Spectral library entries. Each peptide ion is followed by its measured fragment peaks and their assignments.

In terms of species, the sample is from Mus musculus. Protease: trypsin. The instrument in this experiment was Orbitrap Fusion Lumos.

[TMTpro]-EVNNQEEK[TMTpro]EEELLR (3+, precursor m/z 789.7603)
110.071 <36> 136.075 <67> 173.149 <13> 175.118 <100> [y1] 183.149 <50> 211.144 <46> 230.170 <64> 232.176 <16>
282.180 <18> 305.214 <60> [cleaved tag] 321.208 <12> 323.224 <58> 362.236 <12> 376.287 <12> 388.287 <29> 401.287 <19> [y3]
419.256 <28> 420.241 <44> 434.255 <22> [b1] 451.319 <76> 504.345 <24> 505.330 <14> [a2] 522.356 <25> 530.329 <32> [y4]
532.340 <70> 533.325 <30> [b2] 571.281 <12> 588.308 <58> 591.341 <17> 647.368 <22> [b3] 659.373 <15> [y5] 660.376 <16>
695.404 <35> 716.367 <36> 752.424 <19> 809.445 <35> 892.515 <11> 974.603 <12> 993.524 <12> 2213.136 <25>
Probability: 99%

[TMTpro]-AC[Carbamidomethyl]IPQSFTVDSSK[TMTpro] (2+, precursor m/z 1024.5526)
115.086 <3> 120.080 <3> [Imm-F] 138.054 <3> 175.119 <3> 226.118 <14> [int(PQ)] 230.169 <21> 232.176 <4> 240.134 <4>
246.126 <3> 295.139 <4> [int(PQS-H2O)] 305.214 <20> [cleaved tag] 313.150 <9> [int(PQS)] 323.224 <4> 348.256 <10> [a1] 376.251 <36> [b1] 388.287 <6>
445.272 <17> 451.319 <16> [y1] 508.286 <25> [a2] 530.361 <4> 535.278 <4> 536.281 <100> [b2] 538.351 <11> [y2] 543.255 <7>
558.356 <9> 621.370 <39> [a3] 625.383 <25> [y3] 649.365 <45> [b3] 740.409 <15> [y4] 775.360 <4> 839.478 <6> [y5] 874.474 <5> [b5]
940.523 <7> [y6] 961.505 <4> [b6] 1087.592 <6> [y7] 1174.626 <8> [y8] 1209.621 <3> [b8] 1381.722 <5> [y10-H2O] 1399.735 <20> [y10] 1423.715 <3> [b10]
Probability: 99%

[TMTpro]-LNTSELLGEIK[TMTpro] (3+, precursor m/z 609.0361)
110.071 <4> 120.080 <4> 136.075 <4> 171.112 <2> [int(LG)] 187.071 <3> [int(GE)] 197.128 <4> 199.071 <6> [int(SE-H2O)] 199.180 <3>
215.139 <3> 217.081 <3> [int(SE)] 230.170 <9> 300.155 <4> [int(LGE)] 305.214 <10> [cleaved tag] 323.224 <2> 388.287 <3> 390.303 <2> [a1]
407.224 <4> 418.298 <13> [b1] 450.316 <3> 451.319 <70> [y1] 490.293 <2> 532.340 <12> [b2] 548.373 <3> 564.403 <30> [y2]
615.377 <3> [b3-H2O] 633.388 <17> [b3] 667.372 <3> 684.399 <21> 693.445 <8> [y3] 702.409 <20> [b4-H2O] 720.420 <12> [b4] 732.456 <3> [y4-H2O]
750.466 <39> [y4] 821.467 <10> [a5] 831.451 <18> [b5-H2O] 848.459 <4> 849.462 <100> [b5] 863.550 <6> [y5] 934.551 <3> [a6] 962.545 <33> [b6]
Probability: 99%

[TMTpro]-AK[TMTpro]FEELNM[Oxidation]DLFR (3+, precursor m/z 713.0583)
110.071 <26> 120.080 <31> [Imm-F] 136.075 <18> 175.118 <44> [y1] 230.170 <44> 305.214 <41> [cleaved tag] 323.225 <20> 376.197 <29>
376.251 <18> [b1] 418.298 <16> 420.241 <15> 435.271 <68> [y3] 444.220 <12> 451.319 <57> 662.367 <74> 775.452 <100>
807.554 <13> 860.462 <25> [y7-CH4SO] 874.519 <17> 875.522 <38> 909.550 <23> 989.506 <22> [y8-CH4SO] 1083.574 <16> 1084.663 <13> [b4]
1213.706 <23> [b5] 1265.614 <15> [y10-CH4SO] 1269.775 <20> 1440.832 <14> [b7] 1638.894 <21> [b9-CH4SO] 1688.875 <14> 1745.895 <27> 1752.891 <39>
1757.908 <45> 1761.919 <50> [y11] 1764.921 <41> 1844.001 <26> 1914.029 <96> 1918.040 <86> 1983.038 <13> 2073.160 <41>
Probability: 99%